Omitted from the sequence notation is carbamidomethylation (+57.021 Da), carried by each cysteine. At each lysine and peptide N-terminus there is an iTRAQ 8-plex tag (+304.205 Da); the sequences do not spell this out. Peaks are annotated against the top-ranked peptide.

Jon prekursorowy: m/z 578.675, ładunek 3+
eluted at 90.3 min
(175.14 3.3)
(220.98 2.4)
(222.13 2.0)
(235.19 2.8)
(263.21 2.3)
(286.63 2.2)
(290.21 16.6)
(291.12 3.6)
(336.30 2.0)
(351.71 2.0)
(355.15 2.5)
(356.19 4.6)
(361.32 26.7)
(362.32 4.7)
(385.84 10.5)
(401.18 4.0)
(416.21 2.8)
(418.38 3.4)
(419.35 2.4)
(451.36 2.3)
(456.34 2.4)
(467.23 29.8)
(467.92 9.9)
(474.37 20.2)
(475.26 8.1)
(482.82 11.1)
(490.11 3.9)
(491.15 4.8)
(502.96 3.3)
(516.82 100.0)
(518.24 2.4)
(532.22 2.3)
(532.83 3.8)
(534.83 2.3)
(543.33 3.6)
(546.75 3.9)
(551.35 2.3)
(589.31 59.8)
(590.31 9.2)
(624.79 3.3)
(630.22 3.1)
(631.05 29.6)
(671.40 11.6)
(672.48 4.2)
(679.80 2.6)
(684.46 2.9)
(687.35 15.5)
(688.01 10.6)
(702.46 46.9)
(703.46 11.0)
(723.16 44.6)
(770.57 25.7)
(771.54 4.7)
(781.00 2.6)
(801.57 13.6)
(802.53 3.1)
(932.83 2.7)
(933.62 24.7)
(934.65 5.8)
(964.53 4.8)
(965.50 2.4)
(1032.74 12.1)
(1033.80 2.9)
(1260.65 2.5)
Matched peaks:
- y1, 175.14
- y2, 290.21
- y3, 361.32
- y4, 474.37
- y5, 589.31
- y6, 702.46
- y7, 801.57
- y8, 964.53
- y8(2+), 482.82
- b1, 418.38
- b4, 671.40
- b5, 770.57
- b5(2+), 385.84
- b6, 933.62
- b6(2+), 467.23
- b7, 1032.74
- b7(2+), 516.82
- b9(2+), 631.05
- b10(2+), 687.35
- b11(2+), 723.16
- y4-H2O, 456.34
- y6-H2O, 684.46
- y3 iso1, 362.32
- y4 iso1, 475.26
- y5 iso1, 590.31
- b4 iso1, 672.48
- y6 iso1, 703.46
- y7 iso1, 802.53
- b6 iso1, 934.65
- y8 iso1, 965.50
- b7 iso1, 1033.80
Proposed sequence: LGPVVYVLDLADR, 99%
Modifications: only the fixed ones; Theoretical neutral mass: 1733.0030 Da; Share of listed intensity explained: 83%; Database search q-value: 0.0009; Protein: E3 ubiquitin-protein ligase MARCHF5 (Marchf5, B0BNF6); Protein positions: 79-91; Precursor neutral mass: 1733.003 Da; Residues the ladder does not order: G2-V4

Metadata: The sample analysed here came from Rattus rattus. Sample conditions: material: INS-1E insulinoma cells; strain: INS-1E. The protease used was trypsin. Spectra from LTQ Orbitrap Velos, fragmentation method CID. Fragment tolerance: 0.5 m/z.